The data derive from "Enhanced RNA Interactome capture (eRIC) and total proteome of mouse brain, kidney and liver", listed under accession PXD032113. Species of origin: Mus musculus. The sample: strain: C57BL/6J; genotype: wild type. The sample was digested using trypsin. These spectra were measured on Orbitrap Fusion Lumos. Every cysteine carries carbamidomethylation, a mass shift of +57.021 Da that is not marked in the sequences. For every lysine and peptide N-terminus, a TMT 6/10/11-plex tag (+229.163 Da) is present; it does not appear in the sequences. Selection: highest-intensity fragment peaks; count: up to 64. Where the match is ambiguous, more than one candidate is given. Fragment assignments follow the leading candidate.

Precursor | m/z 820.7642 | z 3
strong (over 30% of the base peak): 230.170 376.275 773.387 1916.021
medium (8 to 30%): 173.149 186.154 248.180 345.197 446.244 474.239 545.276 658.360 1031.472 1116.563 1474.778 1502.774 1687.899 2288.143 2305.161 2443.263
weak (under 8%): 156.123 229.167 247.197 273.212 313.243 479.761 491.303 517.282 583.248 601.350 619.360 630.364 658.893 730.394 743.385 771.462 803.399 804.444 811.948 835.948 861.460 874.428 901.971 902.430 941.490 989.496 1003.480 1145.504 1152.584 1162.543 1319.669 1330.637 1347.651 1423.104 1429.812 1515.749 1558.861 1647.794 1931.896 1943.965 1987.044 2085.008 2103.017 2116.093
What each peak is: 376.275 [y1], 491.303 [y2], 619.360 [y3], 804.444 [y5], 861.460 [y6], 479.761 [y7 2+], 1429.812 [y9], 1558.861 [y10], 1687.899 [y11], 901.971 [y12 2+], 1916.021 [y13], 1987.044 [y14], 2116.093 [y15], 345.197 [b1], 474.239 [b2], 545.276 [b3], 658.360 [b4], 773.387 [b5], 902.430 [b6], 1031.472 [b7], 1502.774 [b9], 2085.008 [b15], 601.350 [y3-H2O], 730.394 [y4-NH3], 941.490 [y7-NH3], 835.948 [y11-NH3 2+], 446.244 [a2], 517.282 [a3], 630.364 [a4], 1003.480 [a7], 1474.778 [a9], 583.248 [internal PGGQQD], 230.170 [cleaved tag]
Possible identities: {"DEALDEENKPGGQQDK": "99%"}
PTMs: only the fixed ones
Formula: C95[13C]12H173N24[15N]3O38
Calculated mass: 2459.2748 Da
Precursor mass error: -1.7 ppm
Matched intensity: 71%
Cleavages seen: 13 of 15